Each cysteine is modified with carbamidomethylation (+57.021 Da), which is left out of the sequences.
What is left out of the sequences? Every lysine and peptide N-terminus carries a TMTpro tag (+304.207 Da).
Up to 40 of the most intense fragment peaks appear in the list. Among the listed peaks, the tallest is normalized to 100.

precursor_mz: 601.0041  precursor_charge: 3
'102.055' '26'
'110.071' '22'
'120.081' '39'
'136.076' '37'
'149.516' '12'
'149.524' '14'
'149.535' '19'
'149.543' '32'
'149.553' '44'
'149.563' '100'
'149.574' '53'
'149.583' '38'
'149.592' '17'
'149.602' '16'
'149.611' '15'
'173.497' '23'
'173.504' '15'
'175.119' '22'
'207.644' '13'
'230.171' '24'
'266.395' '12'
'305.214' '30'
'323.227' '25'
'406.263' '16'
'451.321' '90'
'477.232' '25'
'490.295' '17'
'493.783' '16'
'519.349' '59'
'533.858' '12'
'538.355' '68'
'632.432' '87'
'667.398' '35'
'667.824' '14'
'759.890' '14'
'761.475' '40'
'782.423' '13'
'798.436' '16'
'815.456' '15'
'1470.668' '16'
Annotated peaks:
451.321: y1
538.355: y2
667.398: y3
798.436: y4
406.263: b1
519.349: b2
632.432: b3
761.475: b4
102.055: imm. E
305.214: cleaved tag
Interpretation: TLLEQNMESK (confident)
Mods: only the fixed ones
Elemental formula: C65[13C]14H135N15[15N]4O25S
Calculated mass: 1799.9948 Da
Explained intensity: 39%
Precursor neutral mass: 1799.990 Da

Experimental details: The sample derives from Mus musculus. Digested with trypsin. Peptides were fragmented with HCD and the spectra were recorded on Orbitrap Fusion.